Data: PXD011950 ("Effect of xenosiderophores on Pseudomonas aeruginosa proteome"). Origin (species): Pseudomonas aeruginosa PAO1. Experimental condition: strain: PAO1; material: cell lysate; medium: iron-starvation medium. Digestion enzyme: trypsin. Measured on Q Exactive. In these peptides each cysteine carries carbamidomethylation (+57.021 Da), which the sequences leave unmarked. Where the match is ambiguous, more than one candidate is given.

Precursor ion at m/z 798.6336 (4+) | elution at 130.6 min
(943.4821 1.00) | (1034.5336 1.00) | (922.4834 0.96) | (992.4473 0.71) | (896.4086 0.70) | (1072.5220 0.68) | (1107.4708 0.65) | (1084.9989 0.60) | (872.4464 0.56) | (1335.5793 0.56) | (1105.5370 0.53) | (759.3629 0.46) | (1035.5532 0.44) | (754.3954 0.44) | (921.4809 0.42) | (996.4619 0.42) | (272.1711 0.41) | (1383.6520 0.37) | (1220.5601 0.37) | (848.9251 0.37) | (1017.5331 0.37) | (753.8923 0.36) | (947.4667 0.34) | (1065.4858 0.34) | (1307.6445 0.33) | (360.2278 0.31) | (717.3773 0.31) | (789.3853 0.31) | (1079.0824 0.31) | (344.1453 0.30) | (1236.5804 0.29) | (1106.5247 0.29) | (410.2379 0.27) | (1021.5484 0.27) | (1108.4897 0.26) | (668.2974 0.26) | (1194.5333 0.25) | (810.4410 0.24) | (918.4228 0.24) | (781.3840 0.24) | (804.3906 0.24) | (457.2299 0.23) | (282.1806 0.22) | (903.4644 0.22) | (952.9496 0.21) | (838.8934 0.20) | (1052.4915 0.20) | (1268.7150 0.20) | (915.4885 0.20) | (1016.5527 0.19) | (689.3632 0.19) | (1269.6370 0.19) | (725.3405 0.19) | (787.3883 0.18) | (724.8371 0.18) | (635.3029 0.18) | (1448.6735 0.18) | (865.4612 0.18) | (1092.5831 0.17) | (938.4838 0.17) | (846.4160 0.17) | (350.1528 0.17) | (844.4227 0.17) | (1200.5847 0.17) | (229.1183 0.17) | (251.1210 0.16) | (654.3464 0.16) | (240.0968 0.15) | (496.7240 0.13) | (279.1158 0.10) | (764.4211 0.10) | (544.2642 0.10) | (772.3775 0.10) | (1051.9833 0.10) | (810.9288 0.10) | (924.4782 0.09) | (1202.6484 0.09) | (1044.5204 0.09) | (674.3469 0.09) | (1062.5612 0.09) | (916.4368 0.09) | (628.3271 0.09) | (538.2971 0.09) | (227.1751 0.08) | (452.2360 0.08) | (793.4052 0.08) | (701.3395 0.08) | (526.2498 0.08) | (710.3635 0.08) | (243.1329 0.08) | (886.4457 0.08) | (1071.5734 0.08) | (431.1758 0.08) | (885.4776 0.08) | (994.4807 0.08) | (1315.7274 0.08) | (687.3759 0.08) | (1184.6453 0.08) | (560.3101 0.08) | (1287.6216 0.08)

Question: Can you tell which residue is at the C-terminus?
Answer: Residue: lysine (K).

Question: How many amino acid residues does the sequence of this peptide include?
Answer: Peptide length = 29 residues.

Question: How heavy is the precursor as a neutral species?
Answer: Evaluating 4 × (m/z − 1.00728) gives 3190.505 Da.

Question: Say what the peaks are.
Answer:
mz,ion
560.3101,y5+
689.3632,y6+
804.3906,y7+
992.4473,y9+
496.7240,y9++
1107.4708,y10+
1220.5601,y11+
1335.5793,y12+
668.2974,y12++
1448.6735,y13+
724.8371,y13++
781.3840,y14++
838.8934,y15++
896.4086,y16++
952.9496,y17++
996.4619,y18++
759.3629,b7+
872.4464,b8+
943.4821,b9+
1072.5220,b10+
1200.5847,b11+
1287.6216,b12+
772.3775,y14-H2O++
1051.9833,y19-NH3++
635.3029,b12-H2O++
915.4885,a9+
344.1453,int IDD
431.1758,int SIDD
457.2299,int IDDL
725.3405,y13++ 13C
1052.4915,y19-NH3++ 13C

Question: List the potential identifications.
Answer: {"GVTTREDLAEQSIDDLLDIDGMDEERAGK": "99%"}
Apparently also in the isolation window: QAGVHIESVLPALQQLAQGGTAVGTGINAHPR [z=4] - y2+ 272.1711, y7+ 764.4211, y8+ 865.4612, b9+ 921.4809, y9+ 922.4834, y10+ 1021.5484, y11+ 1092.5831, b12+ 1202.6484